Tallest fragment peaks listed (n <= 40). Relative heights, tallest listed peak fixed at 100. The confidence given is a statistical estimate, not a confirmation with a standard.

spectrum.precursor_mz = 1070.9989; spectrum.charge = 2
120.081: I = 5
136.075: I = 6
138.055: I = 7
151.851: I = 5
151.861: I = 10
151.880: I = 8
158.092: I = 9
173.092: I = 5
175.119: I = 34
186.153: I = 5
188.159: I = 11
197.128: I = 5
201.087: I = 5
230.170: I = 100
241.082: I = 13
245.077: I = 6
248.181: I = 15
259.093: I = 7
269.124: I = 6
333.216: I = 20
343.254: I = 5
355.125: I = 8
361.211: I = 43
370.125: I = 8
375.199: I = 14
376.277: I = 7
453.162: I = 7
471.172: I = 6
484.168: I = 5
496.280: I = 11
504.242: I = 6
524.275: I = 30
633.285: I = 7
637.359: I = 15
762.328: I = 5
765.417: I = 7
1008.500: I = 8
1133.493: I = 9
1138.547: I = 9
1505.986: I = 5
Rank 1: (+229.16)-MYLQQDELEEEEAER (prob. 99%)
Modifications: a TMT 6/10/11-plex tag on the N-terminus; Calculated monoisotopic mass: 2139.9833 Da; Precursor error: -0.0 ppm; Intensity explained: 72%
Fragment annotation:
175.119 y1
375.199 y3
504.242 y4
633.285 y5
762.328 y6
1133.493 y9
361.211 b1
524.275 b2
637.359 b3
765.417 b4
1008.500 b6
158.092 y1-NH3
333.216 a1
496.280 a2
173.092 internal-EA-CO
201.087 internal-EA
241.082 internal-EE-H2O
245.077 internal-DE
259.093 internal-EE
136.075 immonium Y
230.170 whole tag

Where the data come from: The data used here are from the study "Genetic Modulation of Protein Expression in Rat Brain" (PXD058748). Species of origin: Rattus norvegicus. Experimental condition: material: whole brain. Protein cleavage by trypsin. Mass spectrometer: Orbitrap Fusion. Fragmentation method: HCD.